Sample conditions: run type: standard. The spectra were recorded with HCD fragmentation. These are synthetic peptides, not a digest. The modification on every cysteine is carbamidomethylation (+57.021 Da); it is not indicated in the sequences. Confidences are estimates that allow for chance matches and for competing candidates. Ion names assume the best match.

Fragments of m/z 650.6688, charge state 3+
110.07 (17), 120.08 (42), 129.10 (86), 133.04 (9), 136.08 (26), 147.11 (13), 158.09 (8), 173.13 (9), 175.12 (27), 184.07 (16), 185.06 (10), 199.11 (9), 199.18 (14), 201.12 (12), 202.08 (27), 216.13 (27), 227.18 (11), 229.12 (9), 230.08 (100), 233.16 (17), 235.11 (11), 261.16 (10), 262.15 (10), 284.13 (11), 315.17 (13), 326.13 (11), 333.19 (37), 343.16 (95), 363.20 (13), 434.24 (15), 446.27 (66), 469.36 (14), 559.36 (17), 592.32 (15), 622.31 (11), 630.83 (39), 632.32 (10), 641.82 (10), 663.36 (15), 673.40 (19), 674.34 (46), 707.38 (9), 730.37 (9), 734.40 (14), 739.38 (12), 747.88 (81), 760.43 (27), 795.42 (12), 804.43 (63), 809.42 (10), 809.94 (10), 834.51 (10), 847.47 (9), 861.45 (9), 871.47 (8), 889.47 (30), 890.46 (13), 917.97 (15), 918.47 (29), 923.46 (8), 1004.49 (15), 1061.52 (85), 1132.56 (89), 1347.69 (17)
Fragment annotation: y1 = 175.12 | y2 = 262.15 | y3 = 333.19 | y4 = 446.27 | y5 = 559.36 | y6 = 673.40 | y7 = 760.43 | y9 = 1004.49 | y11 = 1132.56 | y12²⁺ = 630.83 | y13 = 1347.69 | y13²⁺ = 674.34 | y14²⁺ = 747.88 | y15²⁺ = 804.43 | y17²⁺ = 918.47 | b2 = 230.08 | b3 = 343.16 | b8 = 889.47 | b10 = 1061.52 | b15²⁺ = 809.42 | y1-NH3 = 158.09 | y12-NH3²⁺ = 622.31 | y14-NH3²⁺ = 739.38 | y15-H2O²⁺ = 795.42 | b3-NH3 = 326.13 | b8-H2O = 871.47 | a2 = 202.08 | a3 = 315.17 | internal-II-CO = 199.18 | internal-DI-CO = 201.12 | internal-SK = 216.13 | internal-II = 227.18 | internal-DI = 229.12 | internal-IF-CO = 233.16 | internal-FS = 235.11 | internal-IF = 261.16 | internal-FSK = 363.20 | internal-FSKA = 434.24 | immonium F = 120.08
Match: NDIIFSKAGDESNIIASR (99%)
Mods: none | Bonds covered: 17 of 17 | Neutral mass: 1948.985 Da